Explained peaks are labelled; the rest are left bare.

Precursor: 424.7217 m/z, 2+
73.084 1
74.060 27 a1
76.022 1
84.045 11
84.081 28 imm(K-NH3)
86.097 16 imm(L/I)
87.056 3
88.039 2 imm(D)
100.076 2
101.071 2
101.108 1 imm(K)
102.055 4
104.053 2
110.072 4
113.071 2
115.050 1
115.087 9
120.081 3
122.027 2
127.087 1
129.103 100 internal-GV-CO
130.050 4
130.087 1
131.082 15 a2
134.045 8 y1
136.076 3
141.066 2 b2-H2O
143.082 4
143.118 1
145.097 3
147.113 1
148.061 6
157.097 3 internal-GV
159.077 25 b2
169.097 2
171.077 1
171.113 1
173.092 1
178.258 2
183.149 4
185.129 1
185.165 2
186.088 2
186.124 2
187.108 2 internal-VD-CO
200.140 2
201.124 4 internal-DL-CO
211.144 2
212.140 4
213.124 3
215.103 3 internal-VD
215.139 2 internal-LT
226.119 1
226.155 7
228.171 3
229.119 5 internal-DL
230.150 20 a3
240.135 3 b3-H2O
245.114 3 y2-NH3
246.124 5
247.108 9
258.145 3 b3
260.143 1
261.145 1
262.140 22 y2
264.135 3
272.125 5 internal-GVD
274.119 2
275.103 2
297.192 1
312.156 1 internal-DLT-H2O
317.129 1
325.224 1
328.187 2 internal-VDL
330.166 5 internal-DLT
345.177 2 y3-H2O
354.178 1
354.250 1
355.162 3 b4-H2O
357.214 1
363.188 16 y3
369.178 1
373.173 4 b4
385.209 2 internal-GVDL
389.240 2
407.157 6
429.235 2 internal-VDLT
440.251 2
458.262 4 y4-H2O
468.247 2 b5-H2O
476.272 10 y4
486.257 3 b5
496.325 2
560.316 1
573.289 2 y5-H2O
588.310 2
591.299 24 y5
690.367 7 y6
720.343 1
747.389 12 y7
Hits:
#1 TGVDLTKD [0.99]
Formula: C35H61N9O15
Calculated monoisotopic mass: 847.4287 Da
Intensity explained: 71%
Cleavages seen: 7 of 7
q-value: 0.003
Protein's organism: Homo sapiens

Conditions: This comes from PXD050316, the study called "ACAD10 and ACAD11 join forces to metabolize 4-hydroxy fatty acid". Taxon: Homo sapiens. Experimental condition: material: cell lysate affinity pull-down; extract: anti-HA pull-down. Protease for the digest: Glu-C. Which instrument and fragmentation? Orbitrap Fusion Lumos and HCD.